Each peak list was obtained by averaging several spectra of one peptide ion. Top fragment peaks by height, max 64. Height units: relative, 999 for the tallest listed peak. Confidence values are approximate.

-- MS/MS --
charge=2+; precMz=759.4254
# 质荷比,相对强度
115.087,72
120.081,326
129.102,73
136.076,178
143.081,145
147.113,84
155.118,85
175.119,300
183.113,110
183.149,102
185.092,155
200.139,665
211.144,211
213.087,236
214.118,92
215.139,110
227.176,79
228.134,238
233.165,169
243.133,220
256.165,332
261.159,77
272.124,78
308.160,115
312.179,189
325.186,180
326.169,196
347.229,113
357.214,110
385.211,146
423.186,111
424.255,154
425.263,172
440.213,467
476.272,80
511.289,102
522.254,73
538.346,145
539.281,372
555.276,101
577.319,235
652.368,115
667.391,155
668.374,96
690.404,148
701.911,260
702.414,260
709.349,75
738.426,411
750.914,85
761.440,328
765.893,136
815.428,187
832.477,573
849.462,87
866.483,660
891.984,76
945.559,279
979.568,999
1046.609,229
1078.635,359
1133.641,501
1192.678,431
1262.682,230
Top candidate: DPLNVLQAELLHR - high, 99%
Chemical formula: C67H112N20O20
Share of listed intensity explained: 61%
Cleavages seen: 12 of 12
Source protein: Phosphoenolpyruvate carboxylase (ppc, P00864)
Position in protein: 837-849
Fragment annotation: 175.12 y(1) | 312.18 y(2) | 425.26 y(3) | 538.35 y(4) | 667.39 y(5) | 738.43 y(6) | 866.48 y(7) | 979.57 y(8) | 1078.64 y(9) | 1192.68 y(10) | 701.91 y(12) 2+ | 213.09 b(2) | 326.17 b(3) | 440.21 b(4) | 539.28 b(5) | 652.37 b(6) | 849.46 y(7)-NH3 | 308.16 b(3)-H2O | 423.19 b(4)-NH3 | 522.25 b(5)-NH3 | 185.09 a(2) | 511.29 a(5) | 750.91 precursor-NH3 2+ | 183.15 int(PL-CO) | 200.14 int(LN-CO) | 211.14 int(PL) | 214.12 int(NV) | 215.14 int(EL-CO) | 227.18 int(LL) | 228.13 int(LN) | 243.13 int(EL) | 325.19 int(PLN) | 424.26 int(PLNV) | 702.41 y(12) 2+ iso1

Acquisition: Species of origin: Escherichia coli. How were the ions fragmented? By HCD.